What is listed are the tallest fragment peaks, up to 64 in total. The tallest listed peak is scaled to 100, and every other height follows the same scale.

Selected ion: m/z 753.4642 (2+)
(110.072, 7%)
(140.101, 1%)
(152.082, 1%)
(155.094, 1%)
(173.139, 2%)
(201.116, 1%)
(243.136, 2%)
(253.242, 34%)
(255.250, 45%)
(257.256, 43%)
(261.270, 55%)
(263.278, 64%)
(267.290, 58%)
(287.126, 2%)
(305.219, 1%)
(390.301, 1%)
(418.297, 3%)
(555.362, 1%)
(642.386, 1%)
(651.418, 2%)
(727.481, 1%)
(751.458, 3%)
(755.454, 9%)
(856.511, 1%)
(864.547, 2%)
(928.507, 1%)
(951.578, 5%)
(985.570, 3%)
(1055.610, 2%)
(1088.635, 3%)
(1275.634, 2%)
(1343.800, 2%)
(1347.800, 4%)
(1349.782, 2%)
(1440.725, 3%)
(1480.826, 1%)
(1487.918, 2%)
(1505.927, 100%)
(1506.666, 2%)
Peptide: [+304.2071]-LHSLTQAK[+304.2071] (0.90)
Mods: a TMTpro tag on the N-terminus and a TMTpro tag on K8; Molecular formula: C55[13C]14H118N14[15N]4O18; Mass error: -5.6 ppm; Explained intensity: 27%; Cleavages seen: 6 of 7
Assignments: [(1505.93, "precursor"), (110.07, "immonium H"), (951.58, "y6"), (418.30, "b1"), (751.46, "y4"), (1088.64, "y7"), (1055.61, "b7"), (864.55, "y5"), (642.39, "b3"), (555.36, "b2"), (390.30, "a1"), (856.51, "b5")]

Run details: Sample origin: Cricetulus griseus. The digest was prepared with trypsin. The spectra were recorded on timsTOF Pro.